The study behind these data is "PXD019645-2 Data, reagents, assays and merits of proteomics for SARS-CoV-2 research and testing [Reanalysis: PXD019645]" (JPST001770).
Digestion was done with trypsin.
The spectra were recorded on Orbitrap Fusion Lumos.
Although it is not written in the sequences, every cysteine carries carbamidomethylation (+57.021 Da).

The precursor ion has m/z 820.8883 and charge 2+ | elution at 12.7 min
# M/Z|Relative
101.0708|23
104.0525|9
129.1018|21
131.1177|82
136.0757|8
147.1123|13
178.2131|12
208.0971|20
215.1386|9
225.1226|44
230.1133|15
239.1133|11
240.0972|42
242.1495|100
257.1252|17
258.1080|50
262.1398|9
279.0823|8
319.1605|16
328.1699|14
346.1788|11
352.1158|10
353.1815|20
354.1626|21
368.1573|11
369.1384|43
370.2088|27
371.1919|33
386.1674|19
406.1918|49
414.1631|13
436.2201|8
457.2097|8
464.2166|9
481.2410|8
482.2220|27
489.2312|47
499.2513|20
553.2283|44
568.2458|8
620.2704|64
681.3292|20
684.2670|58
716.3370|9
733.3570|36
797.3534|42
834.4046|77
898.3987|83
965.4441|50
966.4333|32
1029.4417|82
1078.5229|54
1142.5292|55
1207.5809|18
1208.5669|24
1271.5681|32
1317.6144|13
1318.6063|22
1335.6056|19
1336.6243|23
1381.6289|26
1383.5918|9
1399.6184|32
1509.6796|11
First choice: LQQELMTLMM(ox)SGDK (confidence 0.98)
Elemental formula: C67H117N17O24S3; Calculated monoisotopic mass: 1639.7620 Da; Cleavages seen: 12 of 13; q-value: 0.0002
Identified fragments: 101.0708 -> imm(Q), 104.0525 -> imm(M), 129.1018 -> y1-H2O, 147.1123 -> y1, 215.1386 -> int. TL, 225.1226 -> b2-NH3, 230.1133 -> int. QE-CO, 240.0972 -> int. QE-H2O, 242.1495 -> b2, 257.1252 -> int. QQ, 258.1080 -> int. QE, 262.1398 -> y2, 279.0823 -> int. MM(ox), 319.1605 -> y3, 328.1699 -> int. LMT-H2O, 346.1788 -> int. LMT, 353.1815 -> b3-NH3, 368.1573 -> int. QQE-H2O, 370.2088 -> b3, 371.1919 -> int. QEL, 386.1674 -> int. QQE, 406.1918 -> y4, 481.2410 -> b4-H2O, 482.2220 -> b4-NH3, 489.2312 -> y5-CH4SO, 499.2513 -> b4, 553.2283 -> y5, 620.2704 -> y6-CH4SO, 684.2670 -> y6, 733.3570 -> y7-CH4SO, 797.3534 -> y7, 834.4046 -> y8-CH4SO, 898.3987 -> y8, 965.4441 -> y9-CH4SO, 1029.4417 -> y9, 1078.5229 -> y10-CH4SO, 1142.5292 -> y10, 1271.5681 -> y11, 1399.6184 -> y12, 1509.6796 -> y13-H2O